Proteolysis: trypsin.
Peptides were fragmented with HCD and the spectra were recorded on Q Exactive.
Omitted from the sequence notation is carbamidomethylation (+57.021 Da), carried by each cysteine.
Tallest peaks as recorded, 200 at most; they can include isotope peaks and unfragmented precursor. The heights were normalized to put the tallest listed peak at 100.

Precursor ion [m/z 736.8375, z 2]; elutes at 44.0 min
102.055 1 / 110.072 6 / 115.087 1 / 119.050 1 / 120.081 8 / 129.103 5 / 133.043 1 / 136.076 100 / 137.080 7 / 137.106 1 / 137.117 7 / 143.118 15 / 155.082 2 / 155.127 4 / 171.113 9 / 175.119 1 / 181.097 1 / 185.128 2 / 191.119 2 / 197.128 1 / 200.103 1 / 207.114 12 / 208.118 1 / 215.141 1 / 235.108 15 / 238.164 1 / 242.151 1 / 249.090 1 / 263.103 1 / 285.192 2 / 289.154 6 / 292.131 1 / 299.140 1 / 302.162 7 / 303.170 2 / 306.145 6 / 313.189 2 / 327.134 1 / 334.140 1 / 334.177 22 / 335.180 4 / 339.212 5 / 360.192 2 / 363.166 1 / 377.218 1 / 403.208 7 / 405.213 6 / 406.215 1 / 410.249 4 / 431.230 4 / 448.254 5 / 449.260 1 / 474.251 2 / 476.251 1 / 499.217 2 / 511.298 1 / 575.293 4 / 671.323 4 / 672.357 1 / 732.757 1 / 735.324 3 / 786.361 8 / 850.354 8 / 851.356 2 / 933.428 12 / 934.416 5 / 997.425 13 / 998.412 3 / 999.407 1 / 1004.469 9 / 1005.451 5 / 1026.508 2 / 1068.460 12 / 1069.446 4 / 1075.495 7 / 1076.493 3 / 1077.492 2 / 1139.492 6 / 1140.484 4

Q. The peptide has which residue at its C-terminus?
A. K, lysine.

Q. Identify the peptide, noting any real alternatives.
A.
  GLYAAFDCTATM(ox)K(+8), very strong, 99%

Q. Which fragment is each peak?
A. 155.127 [y1+], 302.162 [y2+], 403.208 [y3+], 474.251 [y4+], 575.293 [y5+], 850.354 [y7+], 997.425 [y8+], 499.217 [y8++], 1068.460 [y9+], 1139.492 [y10+], 171.113 [b2+], 334.177 [b3+], 405.213 [b4+], 476.251 [b5+], 137.117 [y1-H2O+], 238.164 [y2-CH4SO+], 339.212 [y3-CH4SO+], 410.249 [y4-CH4SO+], 511.298 [y5-CH4SO+], 671.323 [y6-CH4SO+], 786.361 [y7-CH4SO+], 933.428 [y8-CH4SO+], 1075.495 [y10-CH4SO+], 143.118 [a2+], 377.218 [a4+], 448.254 [a5+], 207.114 [internal-YA-CO], 235.108 [internal-YA], 249.090 [internal-TM(ox)], 263.103 [internal-FD], 306.145 [internal-YAA], 334.140 [internal-AFD], 120.081 [Imm-F], 133.043 [Imm-C(cam)], 136.076 [Imm-Y], 137.080 [Imm-Y isotope], 208.118 [internal-YA-CO isotope], 335.180 [b3+ isotope], 406.215 [b4+ isotope], 449.260 [a5+ isotope], 851.356 [y7+ isotope], 1076.493 [y10-CH4SO+ isotope], 1077.492 [y10-CH4SO+ 2nd isotope]